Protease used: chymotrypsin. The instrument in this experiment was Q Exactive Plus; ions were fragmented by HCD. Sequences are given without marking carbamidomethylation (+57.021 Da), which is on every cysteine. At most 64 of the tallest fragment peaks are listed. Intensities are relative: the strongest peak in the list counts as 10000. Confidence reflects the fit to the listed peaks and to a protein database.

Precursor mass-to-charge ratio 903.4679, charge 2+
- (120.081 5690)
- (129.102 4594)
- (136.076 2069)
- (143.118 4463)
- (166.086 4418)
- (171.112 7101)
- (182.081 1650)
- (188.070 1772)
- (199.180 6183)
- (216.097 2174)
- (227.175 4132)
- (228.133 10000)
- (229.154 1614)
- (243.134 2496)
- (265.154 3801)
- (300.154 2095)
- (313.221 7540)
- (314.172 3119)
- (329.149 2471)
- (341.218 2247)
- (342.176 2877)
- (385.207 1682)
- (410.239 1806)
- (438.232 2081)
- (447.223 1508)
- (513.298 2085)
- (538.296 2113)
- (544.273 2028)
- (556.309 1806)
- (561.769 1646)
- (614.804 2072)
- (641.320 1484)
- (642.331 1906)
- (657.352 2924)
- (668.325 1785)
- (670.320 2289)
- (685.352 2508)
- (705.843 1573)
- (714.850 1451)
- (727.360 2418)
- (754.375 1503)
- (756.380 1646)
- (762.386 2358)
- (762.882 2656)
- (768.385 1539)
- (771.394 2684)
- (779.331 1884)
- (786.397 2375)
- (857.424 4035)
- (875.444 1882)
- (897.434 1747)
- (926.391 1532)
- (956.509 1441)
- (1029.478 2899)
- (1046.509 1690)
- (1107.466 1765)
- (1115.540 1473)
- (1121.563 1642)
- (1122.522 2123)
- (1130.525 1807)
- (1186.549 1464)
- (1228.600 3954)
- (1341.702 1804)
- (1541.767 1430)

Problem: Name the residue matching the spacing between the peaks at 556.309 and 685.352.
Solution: That is a gap of 129.043, so it matches glutamate (E) (residue mass 129.043).

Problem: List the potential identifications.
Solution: IGGLNTETNEKALEAVF
Estimated probability: 0.99

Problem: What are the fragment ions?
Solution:
120.081,Imm-F
143.118,a2
166.086,y1
171.112,b2
216.097,internal NT
228.133,b3
243.134,internal LE
265.154,y2
300.154,internal EAV
313.221,a4
314.172,internal ALE
341.218,b4
342.176,internal GGLN
385.207,internal ALEA
438.232,b5-NH3
447.223,y4-H2O
538.296,b6-H2O
556.309,b6
614.804,b12++
657.352,a7
668.325,b7-NH3
685.352,b7
727.360,b14-NH3++
762.386,b15-H2O++
762.882,b15-NH3++
768.385,b8-H2O
771.394,b15++
786.397,b8
1029.478,b10
1121.563,y10
1228.600,b12
1341.702,b13
1541.767,b15

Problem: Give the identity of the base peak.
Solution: The ion b3 accounts for m/z 228.133: the first 3 residues (IGG), charge 1+.